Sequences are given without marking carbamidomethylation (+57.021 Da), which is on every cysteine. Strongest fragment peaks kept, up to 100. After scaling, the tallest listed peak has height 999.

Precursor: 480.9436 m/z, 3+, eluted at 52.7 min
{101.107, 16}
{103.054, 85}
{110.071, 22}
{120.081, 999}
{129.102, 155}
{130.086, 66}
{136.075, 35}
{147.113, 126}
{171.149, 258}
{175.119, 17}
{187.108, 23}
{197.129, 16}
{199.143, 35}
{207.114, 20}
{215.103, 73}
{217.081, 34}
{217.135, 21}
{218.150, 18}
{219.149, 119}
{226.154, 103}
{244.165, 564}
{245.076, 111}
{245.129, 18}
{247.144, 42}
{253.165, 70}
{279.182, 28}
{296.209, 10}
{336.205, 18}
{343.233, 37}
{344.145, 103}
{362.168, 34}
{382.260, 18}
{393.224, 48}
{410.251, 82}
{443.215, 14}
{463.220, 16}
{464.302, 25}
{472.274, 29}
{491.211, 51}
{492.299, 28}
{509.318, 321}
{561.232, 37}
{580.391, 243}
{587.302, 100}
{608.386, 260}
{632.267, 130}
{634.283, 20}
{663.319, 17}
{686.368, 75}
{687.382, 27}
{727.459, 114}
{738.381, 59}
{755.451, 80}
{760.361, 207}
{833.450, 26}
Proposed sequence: [Delta:H(2)C(2)]-LRGGVVFVDEVPK (90%)
Mods: an acetaldehyde adduct on the N-terminus
Theoretical neutral mass: 1439.8136 Da
Explained intensity: 83%
Backbone bonds with an ion: 10 of 12
Assignments: 120.08 = F immonium, 244.17 = y2, 509.32 = b5, 608.39 = b6, 171.15 = int VV-CO, 580.39 = a6, 129.10 = y1-H2O, 147.11 = y1, 219.15 = int VF-CO, 727.46 = a7, 245.08 = int DE, 226.15 = y2-H2O, 344.15 = int VDE, 587.30 = y5, 410.25 = b4, 755.45 = b7, 686.37 = y6, 215.10 = int VD, 130.09 = y1-NH3, 491.21 = int FVDE, 393.22 = b4-NH3, 247.14 = int VF, 343.23 = y3, 199.14 = int VV, 362.17 = int FVD, 217.08 = int DE-CO, 472.27 = y4, 279.18 = b2-NH3, 187.11 = int VD-CO, 336.21 = b3-NH3, 197.13 = int VP, 101.11 = K immonium, 443.22 = int VDEV, 296.21 = b2

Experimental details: Cleaved with trypsin. Setup: Q Exactive, HCD.